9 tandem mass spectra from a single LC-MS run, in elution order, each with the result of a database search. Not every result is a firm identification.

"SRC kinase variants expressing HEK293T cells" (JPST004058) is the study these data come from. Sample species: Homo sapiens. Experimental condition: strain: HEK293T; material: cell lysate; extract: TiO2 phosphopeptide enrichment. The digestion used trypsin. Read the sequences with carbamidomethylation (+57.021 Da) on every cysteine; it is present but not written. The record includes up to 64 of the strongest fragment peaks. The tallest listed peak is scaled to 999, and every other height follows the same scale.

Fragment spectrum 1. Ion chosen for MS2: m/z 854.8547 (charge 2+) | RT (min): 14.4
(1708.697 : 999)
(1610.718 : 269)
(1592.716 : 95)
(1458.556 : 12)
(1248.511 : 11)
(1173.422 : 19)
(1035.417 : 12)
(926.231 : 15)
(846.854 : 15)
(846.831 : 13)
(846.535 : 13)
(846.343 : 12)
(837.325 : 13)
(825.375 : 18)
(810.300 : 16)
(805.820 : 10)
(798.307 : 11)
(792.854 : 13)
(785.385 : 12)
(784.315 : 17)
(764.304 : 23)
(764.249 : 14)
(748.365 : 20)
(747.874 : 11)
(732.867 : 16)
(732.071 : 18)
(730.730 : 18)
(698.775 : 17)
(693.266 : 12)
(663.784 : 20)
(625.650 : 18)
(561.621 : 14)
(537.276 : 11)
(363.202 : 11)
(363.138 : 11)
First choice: LHQSAS(+79.97)SSTS(+79.97)SLSTR
Confidence in the match: 0.10
Other contenders: LHQSASS(+79.97)STS(+79.97)SLSTR, 0.05; LHQSAS(+79.97)SSTSS(+79.97)LSTR, 0.05; LHQSASS(+79.97)STSS(+79.97)LSTR, 0.05
Too few site-determining ions to place the modification firmly.
Assignments (best match):
1708.697 → p
846.343 → p-NH3²⁺
1458.556 → y13
1248.511 → b12-H3PO4
537.276 → b5
798.307 → y14²⁺
363.202 → y3

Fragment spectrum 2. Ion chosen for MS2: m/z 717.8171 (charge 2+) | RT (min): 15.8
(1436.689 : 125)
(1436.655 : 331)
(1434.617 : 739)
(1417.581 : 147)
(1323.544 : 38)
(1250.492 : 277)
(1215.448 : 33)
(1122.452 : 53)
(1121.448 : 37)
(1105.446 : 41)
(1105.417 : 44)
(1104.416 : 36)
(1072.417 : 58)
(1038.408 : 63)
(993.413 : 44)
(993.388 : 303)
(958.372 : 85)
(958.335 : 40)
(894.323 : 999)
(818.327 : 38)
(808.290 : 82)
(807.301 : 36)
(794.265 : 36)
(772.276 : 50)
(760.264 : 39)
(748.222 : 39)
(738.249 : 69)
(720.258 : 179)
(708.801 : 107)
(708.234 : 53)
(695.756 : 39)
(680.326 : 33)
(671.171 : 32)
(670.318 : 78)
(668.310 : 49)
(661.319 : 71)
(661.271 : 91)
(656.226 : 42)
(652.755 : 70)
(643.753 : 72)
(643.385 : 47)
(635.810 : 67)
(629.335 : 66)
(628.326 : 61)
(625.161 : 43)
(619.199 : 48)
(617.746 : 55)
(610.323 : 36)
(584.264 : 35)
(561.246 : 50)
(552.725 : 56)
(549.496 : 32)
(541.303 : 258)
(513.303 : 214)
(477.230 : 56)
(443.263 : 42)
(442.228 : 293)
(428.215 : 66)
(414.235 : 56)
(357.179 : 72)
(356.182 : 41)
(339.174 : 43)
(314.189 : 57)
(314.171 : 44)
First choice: LAEQVSSY(+79.97)NESK
Confidence in the match: 0.99
Assignments:
894.323 → y7
1434.617 → p
993.388 → y8
442.228 → b4
1250.492 → y10
541.303 → b5
513.303 → a5
720.258 → y5
708.801 → p-H2O²⁺
661.271 → y11²⁺
357.179 → internal EQV
652.755 → y11-NH3²⁺
428.215 → internal AEQV
628.326 → b6
1072.417 → b9
414.235 → a4
477.230 → y4
552.725 → y9-NH3²⁺
314.171 → b3
1105.417 → y9-NH3 iso1
1121.448 → y9
610.323 → b6-H2O
807.301 → y6
1104.416 → y9-NH3

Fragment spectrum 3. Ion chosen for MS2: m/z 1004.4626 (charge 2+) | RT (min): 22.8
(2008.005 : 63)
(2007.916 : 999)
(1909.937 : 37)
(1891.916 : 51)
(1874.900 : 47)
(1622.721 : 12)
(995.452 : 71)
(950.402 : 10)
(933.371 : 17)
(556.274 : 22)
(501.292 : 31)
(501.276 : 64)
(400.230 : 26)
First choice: QGSITS(+79.97)PQANEQSVTPQR
Confidence in the match: 0.75
Other contenders: QGSIT(+79.97)SPQANEQSVTPQR, 0.15
Too few site-determining ions to place the modification firmly.
Assignments (best match):
2007.916 → p
995.452 → p-H2O²⁺
501.276 → y4
400.230 → y3
556.274 → b6-H3PO4
933.371 → b9-NH3
1622.721 → y14
950.402 → b9

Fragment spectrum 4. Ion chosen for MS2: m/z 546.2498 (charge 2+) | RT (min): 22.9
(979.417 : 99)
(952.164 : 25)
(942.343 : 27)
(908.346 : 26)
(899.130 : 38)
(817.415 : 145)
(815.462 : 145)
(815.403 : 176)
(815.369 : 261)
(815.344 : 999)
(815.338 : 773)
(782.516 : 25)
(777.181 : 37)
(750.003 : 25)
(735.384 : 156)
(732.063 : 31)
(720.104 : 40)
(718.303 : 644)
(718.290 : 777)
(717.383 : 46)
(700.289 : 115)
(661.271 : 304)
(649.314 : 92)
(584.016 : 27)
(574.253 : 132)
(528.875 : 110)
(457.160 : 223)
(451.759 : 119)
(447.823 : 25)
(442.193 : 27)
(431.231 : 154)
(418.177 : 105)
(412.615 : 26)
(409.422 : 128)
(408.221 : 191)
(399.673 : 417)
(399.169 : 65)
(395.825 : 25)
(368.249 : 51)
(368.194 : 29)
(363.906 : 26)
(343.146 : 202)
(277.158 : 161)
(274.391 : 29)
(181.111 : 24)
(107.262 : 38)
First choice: LYPGSVY(+79.97)GR
Confidence in the match: 0.85
Assignments:
815.344 → y7
718.290 → y6
661.271 → y5
457.160 → y3-H2O
277.158 → b2
431.231 → b4
700.289 → y6-H2O
399.169 → y7-H2O²⁺

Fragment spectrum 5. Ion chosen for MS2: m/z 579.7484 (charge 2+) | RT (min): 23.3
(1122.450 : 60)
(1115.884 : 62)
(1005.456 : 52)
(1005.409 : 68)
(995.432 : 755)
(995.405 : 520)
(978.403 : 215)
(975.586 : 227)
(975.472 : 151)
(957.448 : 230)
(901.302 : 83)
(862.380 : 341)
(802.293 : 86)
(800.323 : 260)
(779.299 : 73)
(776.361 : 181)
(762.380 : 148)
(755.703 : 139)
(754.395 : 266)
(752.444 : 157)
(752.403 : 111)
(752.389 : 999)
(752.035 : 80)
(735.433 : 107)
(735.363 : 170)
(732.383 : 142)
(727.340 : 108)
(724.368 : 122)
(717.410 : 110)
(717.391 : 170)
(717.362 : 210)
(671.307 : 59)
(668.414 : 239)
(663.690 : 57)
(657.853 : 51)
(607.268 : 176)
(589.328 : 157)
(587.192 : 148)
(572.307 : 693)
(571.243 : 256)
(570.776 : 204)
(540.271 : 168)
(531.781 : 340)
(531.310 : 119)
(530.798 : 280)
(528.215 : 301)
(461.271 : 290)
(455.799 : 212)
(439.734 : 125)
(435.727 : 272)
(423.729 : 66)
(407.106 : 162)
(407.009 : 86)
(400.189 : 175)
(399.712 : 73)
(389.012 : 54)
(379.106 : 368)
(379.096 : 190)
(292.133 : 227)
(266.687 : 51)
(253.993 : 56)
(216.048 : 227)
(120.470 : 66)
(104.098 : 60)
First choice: YY(+79.97)YQLNSK
Confidence in the match: 0.70
Other contenders: Y(+79.97)YYQLNSK, 0.30
Too few site-determining ions to place the modification firmly.
Assignments (best match):
752.389 → y6
995.432 → y7
572.307 → y5-NH3
379.106 → a2
461.271 → y4
571.243 → p-NH3²⁺
978.403 → y7-NH3
735.363 → y6-NH3
407.106 → b2
589.328 → y5

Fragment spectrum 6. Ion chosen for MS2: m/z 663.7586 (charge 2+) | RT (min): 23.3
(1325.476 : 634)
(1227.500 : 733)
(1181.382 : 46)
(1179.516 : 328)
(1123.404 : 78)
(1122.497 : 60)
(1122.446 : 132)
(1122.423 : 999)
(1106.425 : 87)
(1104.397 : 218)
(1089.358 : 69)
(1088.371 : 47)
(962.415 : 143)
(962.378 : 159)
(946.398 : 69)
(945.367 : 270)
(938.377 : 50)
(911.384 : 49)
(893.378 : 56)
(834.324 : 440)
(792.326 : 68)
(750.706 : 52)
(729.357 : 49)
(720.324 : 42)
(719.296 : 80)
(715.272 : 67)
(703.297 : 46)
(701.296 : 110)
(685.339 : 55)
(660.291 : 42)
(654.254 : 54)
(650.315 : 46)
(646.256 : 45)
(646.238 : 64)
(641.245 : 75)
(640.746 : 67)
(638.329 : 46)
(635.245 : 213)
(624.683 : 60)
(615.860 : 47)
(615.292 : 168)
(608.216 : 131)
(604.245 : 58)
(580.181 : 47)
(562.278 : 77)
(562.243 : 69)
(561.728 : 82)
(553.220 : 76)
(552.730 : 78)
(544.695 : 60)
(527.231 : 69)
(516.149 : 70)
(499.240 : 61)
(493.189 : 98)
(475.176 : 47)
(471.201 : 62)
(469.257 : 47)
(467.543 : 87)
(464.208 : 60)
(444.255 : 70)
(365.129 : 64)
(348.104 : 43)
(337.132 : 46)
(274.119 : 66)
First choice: GFCQDESIY(+79.97)K
Confidence in the match: 0.98
Assignments:
1122.423 → y8
834.324 → y6
945.367 → y7-NH3
1104.397 → y8-H2O
635.245 → y9²⁺
962.378 → y7
608.216 → b5
701.296 → y5-H2O
493.189 → b4
719.296 → y5
365.129 → b3
475.176 → b4-H2O
337.132 → a3

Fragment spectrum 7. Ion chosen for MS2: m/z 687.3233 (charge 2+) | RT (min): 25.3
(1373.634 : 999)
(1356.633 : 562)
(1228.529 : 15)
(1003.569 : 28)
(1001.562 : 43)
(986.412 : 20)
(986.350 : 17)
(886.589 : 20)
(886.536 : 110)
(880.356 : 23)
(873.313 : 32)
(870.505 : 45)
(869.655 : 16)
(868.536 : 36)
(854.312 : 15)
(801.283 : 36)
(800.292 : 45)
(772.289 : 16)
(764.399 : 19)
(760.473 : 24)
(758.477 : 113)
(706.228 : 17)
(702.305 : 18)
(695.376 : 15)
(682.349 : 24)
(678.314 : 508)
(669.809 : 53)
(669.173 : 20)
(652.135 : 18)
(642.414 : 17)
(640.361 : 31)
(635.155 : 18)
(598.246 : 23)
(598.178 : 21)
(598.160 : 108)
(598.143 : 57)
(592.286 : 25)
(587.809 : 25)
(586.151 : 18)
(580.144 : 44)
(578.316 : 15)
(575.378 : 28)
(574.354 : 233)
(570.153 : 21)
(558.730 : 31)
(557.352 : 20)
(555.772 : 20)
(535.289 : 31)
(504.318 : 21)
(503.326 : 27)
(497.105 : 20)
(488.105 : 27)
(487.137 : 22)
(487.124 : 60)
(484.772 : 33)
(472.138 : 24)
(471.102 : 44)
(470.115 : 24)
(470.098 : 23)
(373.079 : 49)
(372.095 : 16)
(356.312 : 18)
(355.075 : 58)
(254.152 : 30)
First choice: EY(+79.97)DQALADLKK
Confidence in the match: 0.99
Assignments:
1373.634 → p
678.314 → p-H2O²⁺
574.354 → y5
758.477 → y7
886.536 → y8
598.160 → b4-H2O
487.124 → internal Y(+79.97)DQ
355.075 → b2-H2O
373.079 → b2
800.292 → b6
1001.562 → y9
868.536 → y8-H2O
488.105 → b3
503.326 → y4
470.098 → b3-H2O
986.350 → b8
772.289 → a6

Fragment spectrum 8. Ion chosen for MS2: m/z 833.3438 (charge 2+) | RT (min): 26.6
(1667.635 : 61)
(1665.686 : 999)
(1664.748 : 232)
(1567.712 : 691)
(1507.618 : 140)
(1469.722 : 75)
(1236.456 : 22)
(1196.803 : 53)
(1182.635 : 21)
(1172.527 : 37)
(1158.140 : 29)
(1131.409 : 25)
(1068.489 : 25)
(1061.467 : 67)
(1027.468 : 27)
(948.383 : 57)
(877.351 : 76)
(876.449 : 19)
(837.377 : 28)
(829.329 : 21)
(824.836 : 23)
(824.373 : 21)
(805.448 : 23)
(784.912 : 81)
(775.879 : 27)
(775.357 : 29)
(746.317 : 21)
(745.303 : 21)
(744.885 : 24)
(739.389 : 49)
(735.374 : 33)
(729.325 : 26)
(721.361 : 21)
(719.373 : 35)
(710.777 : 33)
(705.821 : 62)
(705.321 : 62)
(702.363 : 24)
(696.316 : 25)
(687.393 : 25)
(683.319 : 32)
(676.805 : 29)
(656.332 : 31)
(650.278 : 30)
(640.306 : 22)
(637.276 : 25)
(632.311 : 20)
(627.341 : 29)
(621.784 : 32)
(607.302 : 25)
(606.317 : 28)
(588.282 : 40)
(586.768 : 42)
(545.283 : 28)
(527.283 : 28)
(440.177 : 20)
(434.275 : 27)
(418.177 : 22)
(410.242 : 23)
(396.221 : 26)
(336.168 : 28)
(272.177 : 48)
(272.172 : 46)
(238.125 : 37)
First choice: SAPAS(+79.97)PTHPGLMS(+79.97)PR
Confidence in the match: 0.85
Assignments:
1665.686 → p
1507.618 → y13
705.821 → y13-H3PO4²⁺ iso1
705.321 → y13-H3PO4²⁺
739.389 → y7-H3PO4
272.172 → y2
586.768 → y10²⁺
1172.527 → y10
837.377 → y7
824.836 → p-NH3²⁺
745.303 → y13-H2O²⁺
829.329 → b8
876.449 → y8-H3PO4

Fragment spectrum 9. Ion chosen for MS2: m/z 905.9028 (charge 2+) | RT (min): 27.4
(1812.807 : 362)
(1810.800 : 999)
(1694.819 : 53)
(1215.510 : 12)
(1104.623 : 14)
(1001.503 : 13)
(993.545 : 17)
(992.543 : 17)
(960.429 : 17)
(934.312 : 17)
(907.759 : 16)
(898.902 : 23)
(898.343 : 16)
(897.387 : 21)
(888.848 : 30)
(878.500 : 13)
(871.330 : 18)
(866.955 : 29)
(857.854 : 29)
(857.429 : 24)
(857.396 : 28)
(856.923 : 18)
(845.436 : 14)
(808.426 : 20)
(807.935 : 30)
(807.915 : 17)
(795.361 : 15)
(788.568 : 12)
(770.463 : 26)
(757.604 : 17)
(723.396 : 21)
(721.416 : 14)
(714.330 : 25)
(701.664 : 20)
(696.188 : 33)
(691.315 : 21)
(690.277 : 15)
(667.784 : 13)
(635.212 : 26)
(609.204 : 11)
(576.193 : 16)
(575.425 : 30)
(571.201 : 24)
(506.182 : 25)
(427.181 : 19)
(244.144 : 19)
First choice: RSS(+79.97)S(+79.97)ELNGVSTTSVVK
Confidence in the match: 0.70
Other contenders: RS(+79.97)SS(+79.97)ELNGVSTTSVVK, 0.10; RS(+79.97)S(+79.97)SELNGVSTTSVVK, 0.05
Too few site-determining ions to place the modification firmly.
Assignments (best match):
857.429 → p-H3PO4²⁺ iso1
897.387 → p-NH3²⁺
244.144 → b2
856.923 → p-H3PO4²⁺
934.312 → b7
690.277 → b12²⁺
1104.623 → y11
721.416 → y7
609.204 → b5-H3PO4